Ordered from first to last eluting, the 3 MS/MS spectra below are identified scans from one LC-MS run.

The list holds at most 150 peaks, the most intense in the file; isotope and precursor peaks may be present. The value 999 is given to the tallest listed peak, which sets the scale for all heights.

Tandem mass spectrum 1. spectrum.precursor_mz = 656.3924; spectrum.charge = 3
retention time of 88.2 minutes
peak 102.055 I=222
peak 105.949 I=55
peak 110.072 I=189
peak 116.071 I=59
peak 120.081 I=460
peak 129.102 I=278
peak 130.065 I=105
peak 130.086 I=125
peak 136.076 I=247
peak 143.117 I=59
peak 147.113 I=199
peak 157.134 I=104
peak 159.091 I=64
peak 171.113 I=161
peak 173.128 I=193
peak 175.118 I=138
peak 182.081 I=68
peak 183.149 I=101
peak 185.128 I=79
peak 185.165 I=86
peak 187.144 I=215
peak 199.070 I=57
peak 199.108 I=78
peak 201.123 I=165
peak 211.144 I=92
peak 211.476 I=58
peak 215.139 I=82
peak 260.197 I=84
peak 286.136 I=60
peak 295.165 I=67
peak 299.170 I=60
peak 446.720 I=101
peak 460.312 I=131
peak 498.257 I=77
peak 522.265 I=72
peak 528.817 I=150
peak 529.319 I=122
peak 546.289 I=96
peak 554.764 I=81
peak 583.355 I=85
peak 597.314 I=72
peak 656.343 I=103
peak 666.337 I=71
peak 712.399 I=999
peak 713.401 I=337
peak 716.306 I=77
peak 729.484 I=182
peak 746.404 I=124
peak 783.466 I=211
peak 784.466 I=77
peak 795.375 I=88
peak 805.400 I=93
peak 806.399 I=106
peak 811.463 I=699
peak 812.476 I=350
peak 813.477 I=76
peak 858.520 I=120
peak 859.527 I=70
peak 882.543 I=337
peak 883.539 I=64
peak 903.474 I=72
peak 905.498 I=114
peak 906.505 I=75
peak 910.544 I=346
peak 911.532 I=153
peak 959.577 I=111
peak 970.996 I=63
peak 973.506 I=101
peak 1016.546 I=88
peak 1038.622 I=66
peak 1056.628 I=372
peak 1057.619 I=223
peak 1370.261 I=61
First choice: RIEIAEVVPTEGLVSILK selected as M+1
Match probability: 99%
PTMs: none | Formula: C89H156N22O27 | Calculated monoisotopic mass: 1965.1510 Da | Cleavages seen: 11 of 17 | Species: Homo sapiens | Measured neutral mass: 1966.155 Da (M+1 peak)
Interpreted peaks:
| m/z | ion |
|---|---|
| 102.06 | Imm-E |
| 129.10 | y1-H2O |
| 130.09 | y1-NH3 |
| 143.12 | int. GL-CO |
| 147.11 | y1 |
| 157.13 | int. IA-CO |
| 171.11 | int. GL |
| 173.13 | int. SI-CO |
| 185.13 | int. IA |
| 187.14 | y3 2+ |
| 199.11 | int. PT |
| 201.12 | int. SI |
| 260.20 | y2 |
| 460.31 | y4 |
| 498.26 | int. PTEGL |
| 528.82 | y10 2+ |
| 529.32 | y10 2+ M+1 |
| 583.36 | b5 |
| 712.40 | b6 |
| 713.40 | b6 M+1 |
| 729.48 | y7 |
| 783.47 | a7 |
| 784.47 | a7 M+1 |
| 811.46 | b7 |
| 858.52 | y8 |
| 859.53 | y8 M+1 |
| 882.54 | a8 |
| 883.54 | a8 M+1 |
| 910.54 | b8 |
| 959.58 | y9 |
| 1038.62 | y10-H2O |
| 1056.63 | y10 |

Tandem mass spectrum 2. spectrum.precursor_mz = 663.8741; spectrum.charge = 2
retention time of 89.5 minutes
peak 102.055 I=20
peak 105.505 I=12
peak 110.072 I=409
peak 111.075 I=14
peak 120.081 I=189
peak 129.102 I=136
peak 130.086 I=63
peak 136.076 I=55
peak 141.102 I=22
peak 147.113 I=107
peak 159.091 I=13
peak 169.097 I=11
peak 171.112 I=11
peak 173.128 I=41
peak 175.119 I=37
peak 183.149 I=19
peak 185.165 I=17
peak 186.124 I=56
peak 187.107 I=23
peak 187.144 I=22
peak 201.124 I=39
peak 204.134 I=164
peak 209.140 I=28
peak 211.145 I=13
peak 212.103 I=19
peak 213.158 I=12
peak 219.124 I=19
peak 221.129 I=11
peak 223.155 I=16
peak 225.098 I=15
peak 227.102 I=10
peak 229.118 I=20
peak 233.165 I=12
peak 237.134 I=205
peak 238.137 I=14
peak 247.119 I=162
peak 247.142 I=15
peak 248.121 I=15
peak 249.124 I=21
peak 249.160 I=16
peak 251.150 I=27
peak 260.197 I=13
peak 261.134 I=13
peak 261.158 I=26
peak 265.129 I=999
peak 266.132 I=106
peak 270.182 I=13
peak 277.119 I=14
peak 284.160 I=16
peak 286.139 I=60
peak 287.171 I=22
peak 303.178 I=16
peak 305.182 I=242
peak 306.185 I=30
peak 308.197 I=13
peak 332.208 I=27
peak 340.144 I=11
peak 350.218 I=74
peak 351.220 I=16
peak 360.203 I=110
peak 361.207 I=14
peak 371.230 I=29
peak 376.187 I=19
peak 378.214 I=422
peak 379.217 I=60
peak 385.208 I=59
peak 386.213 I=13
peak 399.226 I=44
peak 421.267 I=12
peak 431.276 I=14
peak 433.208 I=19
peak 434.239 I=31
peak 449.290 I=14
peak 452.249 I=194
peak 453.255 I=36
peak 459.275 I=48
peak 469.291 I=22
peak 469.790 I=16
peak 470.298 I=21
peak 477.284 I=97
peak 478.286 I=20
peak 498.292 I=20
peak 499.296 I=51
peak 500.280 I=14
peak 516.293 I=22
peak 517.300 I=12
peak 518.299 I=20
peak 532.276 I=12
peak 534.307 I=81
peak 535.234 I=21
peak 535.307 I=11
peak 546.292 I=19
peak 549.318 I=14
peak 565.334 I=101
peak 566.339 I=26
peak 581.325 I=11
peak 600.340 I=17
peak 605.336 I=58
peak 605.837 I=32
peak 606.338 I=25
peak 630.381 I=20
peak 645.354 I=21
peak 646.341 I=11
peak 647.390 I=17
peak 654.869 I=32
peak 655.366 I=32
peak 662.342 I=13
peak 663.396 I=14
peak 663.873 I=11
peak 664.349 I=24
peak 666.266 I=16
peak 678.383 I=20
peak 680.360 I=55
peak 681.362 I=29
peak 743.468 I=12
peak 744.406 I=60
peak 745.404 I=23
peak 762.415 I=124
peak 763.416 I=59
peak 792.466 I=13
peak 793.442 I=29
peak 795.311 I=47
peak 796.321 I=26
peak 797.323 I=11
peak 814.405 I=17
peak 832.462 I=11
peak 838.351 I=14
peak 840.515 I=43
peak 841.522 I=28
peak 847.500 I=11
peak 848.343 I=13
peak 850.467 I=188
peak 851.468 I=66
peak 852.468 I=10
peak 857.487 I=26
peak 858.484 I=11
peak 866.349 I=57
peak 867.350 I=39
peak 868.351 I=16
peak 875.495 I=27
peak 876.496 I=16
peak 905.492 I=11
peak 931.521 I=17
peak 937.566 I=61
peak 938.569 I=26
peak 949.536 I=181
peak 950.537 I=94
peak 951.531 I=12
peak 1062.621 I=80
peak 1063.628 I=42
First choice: (+27.99)-VHLVGIDIFTGK
Match probability: 90%
PTMs: formylation on the N-terminus | Formula: C62H99N15O17 | Calculated monoisotopic mass: 1325.7343 Da | Cleavages seen: 11 of 11 | Measured neutral mass: 1325.734 Da
Interpreted peaks:
| m/z | ion |
|---|---|
| 110.07 | Imm-H |
| 111.08 | Imm-H M+1 |
| 120.08 | Imm-F |
| 129.10 | y1-H2O |
| 130.09 | y1-NH3 |
| 147.11 | y1 |
| 171.11 | int. GI |
| 185.17 | int. LV-CO |
| 186.12 | y2-H2O |
| 187.11 | y2-NH3 |
| 201.12 | int. ID-CO |
| 204.13 | y2 |
| 213.16 | int. LV |
| 221.13 | int. FT-CO |
| 223.16 | int. HL-CO |
| 229.12 | int. ID |
| 233.17 | int. IF-CO |
| 237.13 | a2 |
| 238.14 | a2 M+1 |
| 247.12 | b2-H2O |
| 248.12 | b2-H2O M+1 |
| 249.12 | int. FT |
| 251.15 | int. HL |
| 261.16 | int. IF |
| 265.13 | b2 |
| 266.13 | b2 M+1 |
| 270.18 | int. LVG |
| 286.14 | int. GID |
| 287.17 | y3-H2O |
| 305.18 | y3 |
| 306.19 | y3 M+1 |
| 350.22 | a3 |
| 351.22 | a3 M+1 |
| 360.20 | b3-H2O |
| 361.21 | b3-H2O M+1 |
| 376.19 | int. DIF |
| 378.21 | b3 |
| 379.22 | b3 M+1 |
| 385.21 | int. VGID |
| 386.21 | int. VGID M+1 |
| 399.23 | int. GIDI |
| 434.24 | y4-H2O |
| 449.29 | a4 |
| 452.25 | y4 |
| 453.26 | y4 M+1 |
| 459.28 | b4-H2O |
| 477.28 | b4 |
| 478.29 | b4 M+1 |
| 516.29 | b5-H2O |
| 517.30 | b5-H2O M+1 |
| 534.31 | b5 |
| 535.31 | b5 M+1 |
| 565.33 | y5 |
| 566.34 | y5 M+1 |
| 600.34 | y11 2+ |
| 647.39 | b6 |
| 654.87 | parent-H2O 2+ |
| 655.37 | parent-H2O 2+ M+1 |
| 663.87 | parent 2+ |
| 680.36 | y6 |
| 681.36 | y6 M+1 |
| 744.41 | b7-H2O |
| 745.40 | b7-H2O M+1 |
| 762.42 | b7 |
| 763.42 | b7 M+1 |
| 793.44 | y7 |
| 832.46 | y8-H2O |
| 847.50 | a8 |
| 850.47 | y8 |
| 851.47 | y8 M+1 |
| 852.47 | y8 M+2 |
| 857.49 | b8-H2O |
| 858.48 | b8-H2O M+1 |
| 875.50 | b8 |
| 876.50 | b8 M+1 |
| 931.52 | y9-H2O |
| 949.54 | y9 |
| 950.54 | y9 M+1 |
| 1062.62 | y10 |
| 1063.63 | y10 M+1 |

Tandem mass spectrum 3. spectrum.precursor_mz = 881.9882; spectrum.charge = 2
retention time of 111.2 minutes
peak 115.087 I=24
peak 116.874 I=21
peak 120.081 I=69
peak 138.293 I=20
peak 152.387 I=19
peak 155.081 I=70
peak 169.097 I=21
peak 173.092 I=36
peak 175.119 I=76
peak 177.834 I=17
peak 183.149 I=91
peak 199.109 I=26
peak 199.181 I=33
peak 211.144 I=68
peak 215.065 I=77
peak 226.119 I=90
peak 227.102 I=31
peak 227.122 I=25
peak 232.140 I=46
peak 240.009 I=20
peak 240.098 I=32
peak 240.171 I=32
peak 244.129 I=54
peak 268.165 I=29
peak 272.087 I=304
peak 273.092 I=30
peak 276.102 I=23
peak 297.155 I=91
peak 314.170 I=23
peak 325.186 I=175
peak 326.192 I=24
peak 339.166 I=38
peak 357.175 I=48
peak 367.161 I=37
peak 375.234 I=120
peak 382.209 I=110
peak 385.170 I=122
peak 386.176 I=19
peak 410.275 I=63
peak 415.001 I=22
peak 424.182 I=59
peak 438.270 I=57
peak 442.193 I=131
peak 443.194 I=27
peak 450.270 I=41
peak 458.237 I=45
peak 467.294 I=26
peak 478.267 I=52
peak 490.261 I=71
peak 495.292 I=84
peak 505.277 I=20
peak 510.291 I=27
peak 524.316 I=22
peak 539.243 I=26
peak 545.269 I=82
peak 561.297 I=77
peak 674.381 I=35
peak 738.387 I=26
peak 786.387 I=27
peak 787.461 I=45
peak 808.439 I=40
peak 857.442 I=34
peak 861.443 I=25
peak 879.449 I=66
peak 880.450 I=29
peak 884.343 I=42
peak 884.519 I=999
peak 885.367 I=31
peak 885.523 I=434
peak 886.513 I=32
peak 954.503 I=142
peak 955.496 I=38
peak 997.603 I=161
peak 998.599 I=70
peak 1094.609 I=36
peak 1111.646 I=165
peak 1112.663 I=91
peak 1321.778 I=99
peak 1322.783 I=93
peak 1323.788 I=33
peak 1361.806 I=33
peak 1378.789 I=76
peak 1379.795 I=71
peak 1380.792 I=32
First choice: (+27.99)-EGGLGPLNIPLLADVTR
Match probability: 90%
PTMs: formylation on the N-terminus | Formula: C78H131N21O25 | Calculated monoisotopic mass: 1761.9625 Da | Cleavages seen: 14 of 16 | Species: Homo sapiens | Measured neutral mass: 1761.962 Da
Interpreted peaks:
| m/z | ion |
|---|---|
| 155.08 | int. GP |
| 175.12 | y1 |
| 183.15 | int. PL-CO |
| 211.14 | int. PL |
| 215.07 | b2 |
| 268.17 | int. LGP |
| 272.09 | b3 |
| 273.09 | b3 M+1 |
| 325.19 | int. PLN |
| 326.19 | int. PLN M+1 |
| 357.18 | a4 |
| 367.16 | b4-H2O |
| 375.23 | y3 |
| 382.21 | int. GPLN |
| 385.17 | b4 |
| 386.18 | b4 M+1 |
| 424.18 | b5-H2O |
| 438.27 | int. PLNI |
| 442.19 | b5 |
| 443.19 | b5 M+1 |
| 490.26 | y4 |
| 510.29 | int. PLLAD |
| 539.24 | b6 |
| 561.30 | y5 |
| 674.38 | y6 |
| 787.46 | y7 |
| 861.44 | b9-H2O |
| 879.45 | b9 |
| 880.45 | b9 M+1 |
| 884.52 | y8 |
| 885.52 | y8 M+1 |
| 997.60 | y9 |
| 998.60 | y9 M+1 |
| 1094.61 | y10-NH3 |
| 1111.65 | y10 |
| 1321.78 | y12 |
| 1322.78 | y12 M+1 |
| 1323.79 | y12 M+2 |
| 1378.79 | y13 |
| 1379.80 | y13 M+1 |
| 1380.79 | y13 M+2 |

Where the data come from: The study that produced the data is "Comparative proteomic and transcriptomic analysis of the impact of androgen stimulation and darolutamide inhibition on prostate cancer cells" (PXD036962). The sample was sourced from Homo sapiens. Proteolytic enzyme: trypsin. MS/MS on Q Exactive Plus, fragmentation by HCD.